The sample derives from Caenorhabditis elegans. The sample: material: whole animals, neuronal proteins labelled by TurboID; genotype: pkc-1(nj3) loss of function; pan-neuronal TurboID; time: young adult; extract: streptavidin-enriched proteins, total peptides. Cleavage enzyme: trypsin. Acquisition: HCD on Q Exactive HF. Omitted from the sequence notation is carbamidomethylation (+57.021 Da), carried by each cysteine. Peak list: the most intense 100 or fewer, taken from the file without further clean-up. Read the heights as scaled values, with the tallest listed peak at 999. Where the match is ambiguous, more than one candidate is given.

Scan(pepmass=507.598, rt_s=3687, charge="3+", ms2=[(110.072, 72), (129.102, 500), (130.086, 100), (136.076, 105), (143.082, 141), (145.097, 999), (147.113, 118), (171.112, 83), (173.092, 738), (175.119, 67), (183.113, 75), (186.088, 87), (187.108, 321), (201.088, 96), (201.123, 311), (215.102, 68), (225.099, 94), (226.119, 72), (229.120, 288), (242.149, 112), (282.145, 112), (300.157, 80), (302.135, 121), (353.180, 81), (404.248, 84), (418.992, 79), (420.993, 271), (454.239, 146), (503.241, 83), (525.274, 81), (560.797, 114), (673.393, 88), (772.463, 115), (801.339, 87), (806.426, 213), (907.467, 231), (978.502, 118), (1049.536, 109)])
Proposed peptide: TAEVAAATSDTVKEK
Confidence: confident, 99%
PTMs: none; Elemental formula: C63H109N17O26; Calculated mass: 1519.7730 Da; Matched intensity: 75%; Cleavages seen: 9 of 14; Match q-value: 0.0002; From protein: Uncharacterized protein F13E6.1 (F13E6.1, P55326); Position in protein: 124-138; Organism: Caenorhabditis elegans; Observed mass: 1519.772 Da; Order not shown by the fragments: T1-A2, S9-V12, K13-E14
Annotation: 145.097 (a(2)); 173.092 (b(2)); 129.102 (y(1)-H2O); 201.123 (int TV); 229.120 (int EV); 907.467 (y(8)); 806.426 (y(7)); 454.239 (y(8) 2+); 143.082 (int AA); 302.135 (b(3)); 147.113 (y(1)); 978.502 (y(9)); 560.797 (y(11) 2+); 242.149 (int VAA); 282.145 (int AEV-H2O); 1049.536 (y(10)); 130.086 (y(1)-NH3); 201.088 (int AE); 404.248 (y(3)); 171.112 (int VA); 525.274 (y(10) 2+); 300.157 (int AEV); 183.113 (int TV-H2O)